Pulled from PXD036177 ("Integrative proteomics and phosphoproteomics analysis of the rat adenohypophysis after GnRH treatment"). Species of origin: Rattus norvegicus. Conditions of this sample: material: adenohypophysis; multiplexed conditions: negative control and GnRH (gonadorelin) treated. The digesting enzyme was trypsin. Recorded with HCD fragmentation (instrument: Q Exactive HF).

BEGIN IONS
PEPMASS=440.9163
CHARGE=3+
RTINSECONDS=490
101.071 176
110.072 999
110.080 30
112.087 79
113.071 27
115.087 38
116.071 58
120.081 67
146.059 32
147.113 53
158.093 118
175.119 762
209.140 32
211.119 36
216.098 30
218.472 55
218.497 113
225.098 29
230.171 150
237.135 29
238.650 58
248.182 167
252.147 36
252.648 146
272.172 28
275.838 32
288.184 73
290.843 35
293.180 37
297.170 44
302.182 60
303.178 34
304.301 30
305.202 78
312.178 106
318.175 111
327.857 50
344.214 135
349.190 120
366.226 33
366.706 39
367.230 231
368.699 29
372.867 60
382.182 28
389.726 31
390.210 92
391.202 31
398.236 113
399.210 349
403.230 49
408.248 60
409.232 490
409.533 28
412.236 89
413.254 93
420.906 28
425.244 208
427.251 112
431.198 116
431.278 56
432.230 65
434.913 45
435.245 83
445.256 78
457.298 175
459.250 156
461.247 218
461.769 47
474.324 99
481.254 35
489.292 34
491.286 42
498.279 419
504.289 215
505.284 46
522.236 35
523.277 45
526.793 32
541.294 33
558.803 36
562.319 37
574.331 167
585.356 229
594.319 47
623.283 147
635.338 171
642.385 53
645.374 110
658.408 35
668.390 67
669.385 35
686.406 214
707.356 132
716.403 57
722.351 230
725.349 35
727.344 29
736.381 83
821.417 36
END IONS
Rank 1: [+229.1629]-NLQTHVSHR (0.99)
Modified residues: a TMT 6/10/11-plex tag on the N-terminus | Molecular formula: C53[13C]4H94N19[15N]O16 | Error: +0.7 ppm | Explained intensity: 47% | Cleavages seen: 8 of 8 | Precursor neutral mass: 1319.727 Da | Order not fixed by the main ion series: none
What each peak is: 110.072 = Imm-H; 175.119 = y1; 498.279 = y4; 399.210 = y3; 585.356 = b3; 686.406 = b4; 101.071 = Imm-Q; 457.298 = b2; 635.338 = y5; 230.171 = intact tag; 344.214 = b1; 158.093 = y1-NH3; 318.175 = y5²⁺; 312.178 = y2; 412.236 = b5²⁺; 435.245 = parent-NH3³⁺; 736.381 = y6; 112.087 = Imm-R-NH3; 668.390 = b4-H2O; 403.230 = b5-H2O²⁺; 461.769 = b6²⁺; 505.284 = b7²⁺; 434.913 = parent-H2O³⁺; 658.408 = a4; 481.254 = y4-NH3; 209.140 = int(HV-CO); 237.135 = int(HV); 368.699 = y6²⁺; 225.098 = int(SH); 382.182 = y3-NH3